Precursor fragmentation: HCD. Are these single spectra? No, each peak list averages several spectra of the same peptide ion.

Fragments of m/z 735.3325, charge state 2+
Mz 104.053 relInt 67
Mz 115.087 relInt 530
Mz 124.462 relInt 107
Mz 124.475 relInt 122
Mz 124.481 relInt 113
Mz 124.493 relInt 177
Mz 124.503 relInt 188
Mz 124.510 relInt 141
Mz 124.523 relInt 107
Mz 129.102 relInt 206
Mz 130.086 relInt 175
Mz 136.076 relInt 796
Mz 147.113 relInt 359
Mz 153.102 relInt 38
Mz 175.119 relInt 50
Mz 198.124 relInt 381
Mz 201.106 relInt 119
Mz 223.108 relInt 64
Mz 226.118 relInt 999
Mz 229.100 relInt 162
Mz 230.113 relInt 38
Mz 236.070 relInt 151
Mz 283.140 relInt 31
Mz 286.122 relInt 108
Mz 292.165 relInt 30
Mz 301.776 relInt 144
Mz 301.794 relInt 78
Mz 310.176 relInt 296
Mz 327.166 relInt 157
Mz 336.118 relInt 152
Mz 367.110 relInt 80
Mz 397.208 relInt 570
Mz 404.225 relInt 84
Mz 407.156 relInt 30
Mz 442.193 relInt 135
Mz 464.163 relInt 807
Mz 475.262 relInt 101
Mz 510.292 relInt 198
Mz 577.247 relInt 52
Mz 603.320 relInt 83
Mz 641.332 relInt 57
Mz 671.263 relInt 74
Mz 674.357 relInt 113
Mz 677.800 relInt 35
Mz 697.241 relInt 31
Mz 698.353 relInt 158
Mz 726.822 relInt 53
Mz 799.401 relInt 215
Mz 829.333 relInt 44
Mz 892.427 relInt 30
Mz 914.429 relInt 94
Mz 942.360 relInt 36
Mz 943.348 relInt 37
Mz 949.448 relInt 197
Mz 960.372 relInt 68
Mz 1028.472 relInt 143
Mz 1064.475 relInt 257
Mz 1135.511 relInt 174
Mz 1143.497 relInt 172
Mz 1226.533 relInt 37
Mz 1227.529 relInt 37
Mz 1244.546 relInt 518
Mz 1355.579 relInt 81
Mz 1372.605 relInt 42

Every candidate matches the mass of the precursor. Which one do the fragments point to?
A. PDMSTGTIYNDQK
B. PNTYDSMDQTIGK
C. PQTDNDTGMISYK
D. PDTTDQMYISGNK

It's C: PQTDNDTGMISYK. Per candidate, the matched b and y ions number 2 for A, 2 for B, 18 for C and 2 for D.

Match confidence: 99%
Fragment ions: 104.05 -> immonium M | 129.10 -> y1-H2O | 130.09 -> y1-NH3 | 136.08 -> immonium Y | 147.11 -> y1 | 198.12 -> a2 | 226.12 -> b2 | 230.11 -> internal-QT | 292.17 -> y2-H2O | 310.18 -> y2 | 327.17 -> b3 | 397.21 -> y3 | 442.19 -> b4 | 510.29 -> y4 | 641.33 -> y5 | 671.26 -> b6 | 677.80 -> y12-H2O^2+ | 698.35 -> y6 | 726.82 -> parent-NH3^2+ | 799.40 -> y7 | 829.33 -> b8 | 914.43 -> y8 | 942.36 -> b9-H2O | 943.35 -> b9-NH3 | 960.37 -> b9 | 1028.47 -> y9 | 1143.50 -> y10 | 1226.53 -> y11-H2O | 1227.53 -> y11-NH3 | 1244.55 -> y11 | 1355.58 -> y12-NH3 | 1372.61 -> y12